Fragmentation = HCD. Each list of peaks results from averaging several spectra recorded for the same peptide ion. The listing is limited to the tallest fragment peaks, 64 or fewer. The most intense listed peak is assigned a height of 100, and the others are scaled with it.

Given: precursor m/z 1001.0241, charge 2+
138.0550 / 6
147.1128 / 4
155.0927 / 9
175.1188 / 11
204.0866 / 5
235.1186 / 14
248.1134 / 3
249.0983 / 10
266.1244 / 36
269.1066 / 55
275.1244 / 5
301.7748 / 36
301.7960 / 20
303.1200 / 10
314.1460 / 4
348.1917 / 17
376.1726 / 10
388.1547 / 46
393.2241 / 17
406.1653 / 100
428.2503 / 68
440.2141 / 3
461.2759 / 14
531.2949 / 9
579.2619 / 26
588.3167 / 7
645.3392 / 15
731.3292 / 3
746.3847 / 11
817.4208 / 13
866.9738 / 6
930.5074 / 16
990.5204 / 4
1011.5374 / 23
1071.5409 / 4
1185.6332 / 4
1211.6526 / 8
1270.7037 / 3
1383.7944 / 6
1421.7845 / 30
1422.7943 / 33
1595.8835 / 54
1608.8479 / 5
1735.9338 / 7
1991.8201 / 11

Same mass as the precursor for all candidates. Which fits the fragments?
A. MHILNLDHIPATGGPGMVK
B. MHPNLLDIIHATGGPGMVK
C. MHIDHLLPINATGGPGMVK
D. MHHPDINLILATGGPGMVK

MHHPDINLILATGGPGMVK (D).

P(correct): 99%
Marked peaks: 147.11 y1; 235.12 int HP; 269.11 b2; 275.12 int HH; 388.15 b3-H2O; 406.17 b3; 440.21 int PDIN; 531.29 y5; 588.32 y6; 645.34 y7; 731.33 b6; 746.38 y8; 817.42 y9; 866.97 y17²⁺; 930.51 y10; 1071.54 b9; 1383.79 y14; 1595.88 y16